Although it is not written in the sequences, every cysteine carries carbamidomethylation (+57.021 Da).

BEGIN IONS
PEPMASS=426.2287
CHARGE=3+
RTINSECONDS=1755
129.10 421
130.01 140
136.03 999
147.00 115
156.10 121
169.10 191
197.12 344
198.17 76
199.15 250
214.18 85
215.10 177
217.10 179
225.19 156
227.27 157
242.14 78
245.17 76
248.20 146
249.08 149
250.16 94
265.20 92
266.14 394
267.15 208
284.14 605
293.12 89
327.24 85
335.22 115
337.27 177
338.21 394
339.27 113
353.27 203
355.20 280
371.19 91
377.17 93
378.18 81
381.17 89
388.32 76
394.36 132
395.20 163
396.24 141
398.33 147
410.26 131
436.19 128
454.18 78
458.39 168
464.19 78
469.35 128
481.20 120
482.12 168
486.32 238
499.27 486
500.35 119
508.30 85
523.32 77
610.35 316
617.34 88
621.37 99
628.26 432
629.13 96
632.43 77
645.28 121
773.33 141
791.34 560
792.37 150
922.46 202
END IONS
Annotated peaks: 129.10: y1-H2O | 136.03: imm Y | 147.00: y1 | 214.18: a2 | 242.14: b2 | 266.14: y2-H2O | 284.14: y2 | 327.24: a3 | 337.27: b3-H2O | 338.21: b3-NH3 | 355.20: b3 | 395.20: y3-NH3 | 481.20: y4-H2O | 486.32: b4 | 499.27: y4 | 500.35: y4 isotope | 628.26: y5 | 629.13: y5 isotope | 632.43: b5-NH3 | 791.34: y6 | 792.37: y6 isotope | 922.46: y7
Proposed peptide: KILMYESQHK - firm, 99%
Modified residues: none | Precursor error: -0.2 ppm | Matched intensity: 52% | Cleavages seen: 7 of 9 | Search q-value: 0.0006 | Precursor neutral mass: 1275.664 Da | Order not fixed by the main ion series: K1-I2, S7-Q8

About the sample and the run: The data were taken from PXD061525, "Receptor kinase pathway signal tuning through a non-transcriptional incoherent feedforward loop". Derived from Arabidopsis thaliana. Sample conditions: treatment: CLE45 peptide; material: roots; dose: 20 nM; time: 3 h treatment; extract: anti-GFP immunoprecipitate, gel lane 15-250 kDa. Peptides were produced with trypsin as the protease. Acquisition was done on Orbitrap Fusion. MS2 resolution: low (0.5 m/z tolerance).